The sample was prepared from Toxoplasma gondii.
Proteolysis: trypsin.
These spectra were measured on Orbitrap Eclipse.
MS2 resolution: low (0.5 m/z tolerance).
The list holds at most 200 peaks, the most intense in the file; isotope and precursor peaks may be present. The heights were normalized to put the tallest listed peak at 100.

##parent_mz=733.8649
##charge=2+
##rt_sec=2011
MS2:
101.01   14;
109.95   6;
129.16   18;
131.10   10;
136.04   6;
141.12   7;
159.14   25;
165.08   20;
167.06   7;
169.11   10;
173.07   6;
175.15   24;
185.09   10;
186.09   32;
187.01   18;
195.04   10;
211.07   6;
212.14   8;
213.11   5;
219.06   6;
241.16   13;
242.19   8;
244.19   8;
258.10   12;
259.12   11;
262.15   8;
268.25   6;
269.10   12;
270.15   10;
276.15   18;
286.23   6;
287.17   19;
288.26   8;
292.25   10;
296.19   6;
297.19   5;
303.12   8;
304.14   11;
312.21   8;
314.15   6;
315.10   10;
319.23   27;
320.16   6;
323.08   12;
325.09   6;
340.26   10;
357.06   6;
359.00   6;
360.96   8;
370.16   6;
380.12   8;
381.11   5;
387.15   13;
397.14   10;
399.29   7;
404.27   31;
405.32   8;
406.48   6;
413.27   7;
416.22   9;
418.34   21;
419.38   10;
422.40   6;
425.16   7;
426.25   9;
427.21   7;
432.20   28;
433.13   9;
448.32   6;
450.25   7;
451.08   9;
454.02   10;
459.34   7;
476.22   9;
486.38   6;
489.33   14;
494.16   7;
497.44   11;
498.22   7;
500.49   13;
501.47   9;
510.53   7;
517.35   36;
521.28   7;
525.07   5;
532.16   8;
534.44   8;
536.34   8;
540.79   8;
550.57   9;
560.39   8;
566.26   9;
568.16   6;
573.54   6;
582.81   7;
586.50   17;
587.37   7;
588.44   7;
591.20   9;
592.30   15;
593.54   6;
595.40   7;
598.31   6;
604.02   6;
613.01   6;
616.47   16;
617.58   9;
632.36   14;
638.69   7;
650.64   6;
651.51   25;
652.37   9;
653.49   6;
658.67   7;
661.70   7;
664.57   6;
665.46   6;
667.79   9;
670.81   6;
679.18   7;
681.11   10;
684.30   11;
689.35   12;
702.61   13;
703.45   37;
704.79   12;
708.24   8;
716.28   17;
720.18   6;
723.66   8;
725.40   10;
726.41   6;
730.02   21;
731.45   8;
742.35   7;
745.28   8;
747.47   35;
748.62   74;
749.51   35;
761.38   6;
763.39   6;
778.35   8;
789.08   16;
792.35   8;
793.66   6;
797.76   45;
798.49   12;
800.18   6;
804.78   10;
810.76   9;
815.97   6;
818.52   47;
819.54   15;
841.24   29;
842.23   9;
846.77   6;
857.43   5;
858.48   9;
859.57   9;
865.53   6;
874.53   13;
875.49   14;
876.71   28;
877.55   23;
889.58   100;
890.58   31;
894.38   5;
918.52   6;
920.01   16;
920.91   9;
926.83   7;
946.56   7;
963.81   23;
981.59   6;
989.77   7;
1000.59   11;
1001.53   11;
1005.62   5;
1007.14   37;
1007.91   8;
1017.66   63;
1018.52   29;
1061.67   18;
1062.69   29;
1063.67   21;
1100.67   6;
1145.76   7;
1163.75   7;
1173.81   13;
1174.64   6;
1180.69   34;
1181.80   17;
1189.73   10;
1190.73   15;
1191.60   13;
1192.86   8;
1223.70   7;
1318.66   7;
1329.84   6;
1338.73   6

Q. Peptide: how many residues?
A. 15 residues long.

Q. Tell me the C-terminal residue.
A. R (arginine).

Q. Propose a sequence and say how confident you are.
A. GAGTYQADSVVVGSR
How sure: 99%

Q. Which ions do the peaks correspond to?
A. {"129.16": "b2", "136.04": "imm. Y", "175.15": "y1", "186.09": "b3", "244.19": "y2-H2O", "262.15": "y2", "269.10": "b4-H2O", "287.17": "b4", "319.23": "y3", "418.34": "y4", "432.20": "b5-H2O", "433.13": "b5-H2O 13C", "450.25": "b5", "517.35": "y5", "560.39": "b6-H2O", "616.47": "y6", "632.36": "b7-NH3", "703.45": "y7", "818.52": "y8", "819.54": "y8 13C", "889.58": "y9", "890.58": "y9 13C", "1000.59": "y10-NH3", "1017.66": "y10", "1018.52": "y10 13C", "1180.69": "y11", "1181.80": "y11 13C", "1338.73": "y13"}

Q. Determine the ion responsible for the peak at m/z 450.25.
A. The peak at m/z 450.25 is assigned to b5, which represents the first 5 residues (GAGTY), charge 1+.